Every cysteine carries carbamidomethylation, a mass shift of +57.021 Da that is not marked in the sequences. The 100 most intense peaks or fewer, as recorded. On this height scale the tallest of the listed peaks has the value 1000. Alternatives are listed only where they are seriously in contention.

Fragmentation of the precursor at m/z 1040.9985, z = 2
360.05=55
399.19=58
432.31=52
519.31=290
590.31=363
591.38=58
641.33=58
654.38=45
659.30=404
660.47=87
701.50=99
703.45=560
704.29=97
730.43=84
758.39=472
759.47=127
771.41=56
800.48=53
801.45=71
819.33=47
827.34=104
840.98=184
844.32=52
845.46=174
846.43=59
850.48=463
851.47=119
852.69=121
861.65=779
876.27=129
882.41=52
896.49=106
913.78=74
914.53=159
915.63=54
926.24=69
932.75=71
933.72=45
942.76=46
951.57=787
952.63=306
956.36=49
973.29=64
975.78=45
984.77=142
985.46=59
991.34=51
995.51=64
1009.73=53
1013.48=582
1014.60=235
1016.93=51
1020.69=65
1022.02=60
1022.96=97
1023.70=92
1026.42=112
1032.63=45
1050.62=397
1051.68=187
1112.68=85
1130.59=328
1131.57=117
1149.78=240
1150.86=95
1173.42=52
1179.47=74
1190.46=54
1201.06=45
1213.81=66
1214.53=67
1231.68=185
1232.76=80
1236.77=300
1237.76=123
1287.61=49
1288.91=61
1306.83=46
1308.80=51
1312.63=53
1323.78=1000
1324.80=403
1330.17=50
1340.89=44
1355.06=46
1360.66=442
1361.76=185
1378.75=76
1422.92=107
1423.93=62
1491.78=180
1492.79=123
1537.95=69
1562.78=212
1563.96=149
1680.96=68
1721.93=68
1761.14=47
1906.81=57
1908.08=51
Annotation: 432.31 (y(4)) | 519.31 (y(5)) | 590.31 (y(6)) | 703.45 (y(7)) | 850.48 (y(8)) | 951.57 (y(9)) | 1050.62 (y(10)) | 1149.78 (y(11)) | 1236.77 (y(12)) | 1323.78 (y(13)) | 1422.92 (y(14)) | 1537.95 (y(15)) | 1721.93 (y(17)) | 861.65 (y(17)^2+) | 926.24 (y(18)^2+) | 1908.08 (y(19)) | 659.30 (b(6)) | 758.39 (b(7)) | 845.46 (b(8)) | 1130.59 (b(11)) | 1231.68 (b(12)) | 1378.75 (b(13)) | 1491.78 (b(14)) | 1562.78 (b(15)) | 852.69 (y(17)-H2O^2+) | 641.33 (b(6)-H2O) | 827.34 (b(8)-H2O) | 914.53 (b(9)-H2O) | 1013.48 (b(10)-H2O) | 1112.68 (b(11)-H2O) | 1360.66 (b(13)-H2O) | 730.43 (a(7)) | 591.38 (y(6) isotope) | 660.47 (b(6) isotope) | 704.29 (y(7) isotope) | 759.47 (b(7) isotope) | 846.43 (b(8) isotope) | 851.47 (y(8) isotope) | 915.63 (b(9)-H2O isotope) | 952.63 (y(9) isotope) | 1014.60 (b(10)-H2O isotope) | 1051.68 (y(10) isotope) | 1131.57 (b(11) isotope) | 1150.86 (y(11) isotope) | 1232.76 (b(12) isotope) | 1237.76 (y(12) isotope) | 1324.80 (y(13) isotope) | 1361.76 (b(13)-H2O isotope) | 1423.93 (y(14) isotope) | 1492.79 (b(14) isotope) | 1563.96 (b(15) isotope)
Top hit: [+26.0157]-FGEPSDVSSVVTFLASEGAR, 90%
Calculated monoisotopic mass: 2080.0113 Da | Precursor error: -13.9 ppm | Matched intensity: 79% | Bonds covered: 15 of 19 | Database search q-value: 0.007 | Protein: 3-oxoacyl-[acyl-carrier-protein] reductase FabG (fabG, P51831) | Location: 212-231

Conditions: This one is from Bacillus subtilis subsp. subtilis str. 168. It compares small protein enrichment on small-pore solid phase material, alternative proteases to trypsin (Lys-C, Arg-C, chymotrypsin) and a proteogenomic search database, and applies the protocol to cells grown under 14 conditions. The proteins had been digested by trypsin. The peptide ions were fragmented by CID. The fragment scans are low resolution (about ±0.5 m/z).